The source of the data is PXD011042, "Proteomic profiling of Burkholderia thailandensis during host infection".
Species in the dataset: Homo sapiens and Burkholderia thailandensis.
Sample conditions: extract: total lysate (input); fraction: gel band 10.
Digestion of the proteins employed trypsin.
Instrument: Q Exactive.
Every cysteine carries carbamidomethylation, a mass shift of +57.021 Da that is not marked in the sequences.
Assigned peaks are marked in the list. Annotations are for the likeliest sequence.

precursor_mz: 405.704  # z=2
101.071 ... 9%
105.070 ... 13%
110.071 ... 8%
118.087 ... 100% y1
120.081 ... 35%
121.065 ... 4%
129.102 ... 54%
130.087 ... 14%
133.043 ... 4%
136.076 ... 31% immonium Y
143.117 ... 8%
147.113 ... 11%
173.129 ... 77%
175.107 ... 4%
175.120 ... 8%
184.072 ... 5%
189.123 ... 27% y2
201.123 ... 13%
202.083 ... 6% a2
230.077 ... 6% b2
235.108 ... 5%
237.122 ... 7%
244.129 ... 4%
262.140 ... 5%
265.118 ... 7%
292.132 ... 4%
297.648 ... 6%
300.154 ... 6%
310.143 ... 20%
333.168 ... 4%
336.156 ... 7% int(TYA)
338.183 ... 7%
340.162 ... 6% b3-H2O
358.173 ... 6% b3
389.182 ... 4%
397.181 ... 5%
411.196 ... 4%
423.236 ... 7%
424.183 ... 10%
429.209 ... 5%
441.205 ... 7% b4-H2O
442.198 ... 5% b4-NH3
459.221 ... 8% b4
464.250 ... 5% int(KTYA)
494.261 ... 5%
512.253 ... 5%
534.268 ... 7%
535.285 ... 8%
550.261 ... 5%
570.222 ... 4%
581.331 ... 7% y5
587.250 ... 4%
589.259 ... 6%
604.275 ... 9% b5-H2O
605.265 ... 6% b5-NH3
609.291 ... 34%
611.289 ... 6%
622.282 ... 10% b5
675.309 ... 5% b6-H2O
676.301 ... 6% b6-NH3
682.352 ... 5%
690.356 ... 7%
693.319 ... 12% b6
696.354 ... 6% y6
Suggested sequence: NDKTYAV
Match probability: 98%
Calculated monoisotopic mass: 809.3919 Da
Bonds covered: 6 of 6
Source protein: Type VI secretion system effector, Hcp1 family protein (C7S16_4038, A0AAW9D620)
Location: 161-167
Species: Burkholderia thailandensis
Measured neutral mass: 809.393 Da
Order taken from the database: none